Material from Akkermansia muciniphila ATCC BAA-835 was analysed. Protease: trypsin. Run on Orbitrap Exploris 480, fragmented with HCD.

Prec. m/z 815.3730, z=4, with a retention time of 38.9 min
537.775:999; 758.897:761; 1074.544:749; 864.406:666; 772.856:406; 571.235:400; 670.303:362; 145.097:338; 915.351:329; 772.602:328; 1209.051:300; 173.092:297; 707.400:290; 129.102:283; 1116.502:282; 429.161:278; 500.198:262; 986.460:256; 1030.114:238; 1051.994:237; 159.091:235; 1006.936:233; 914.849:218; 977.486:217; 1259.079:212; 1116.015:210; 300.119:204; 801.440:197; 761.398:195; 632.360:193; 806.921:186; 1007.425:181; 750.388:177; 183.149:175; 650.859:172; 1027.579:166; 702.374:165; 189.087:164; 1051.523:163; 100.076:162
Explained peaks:
- 129.10: y1-H2O
- 145.10: a2
- 159.09: immonium W
- 173.09: b2
- 300.12: internal-PSD
- 429.16: internal-PSDE
- 500.20: internal-PSDEA
- 537.78: y9^2+
- 571.24: internal-PSDEAA
- 632.36: y5
- 761.40: y6
- 864.41: y7
- 977.49: y8
- 1074.54: y9
- 1116.02: y20^2+
- 1209.05: y21^2+
Putative peptide: ATPSDEAAVWEMGMNHSGELAPLCEMTRPK
Conf.: very likely, 90%
Modified residues: none; Calculated monoisotopic mass: 3257.4614 Da; Matched intensity: 49%; Backbone bonds with an ion: 8 of 29; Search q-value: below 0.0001; Neutral mass: 3257.463 Da; Stretches of unproven order: A1-T2, P3-V9, E11-A21, M26-K30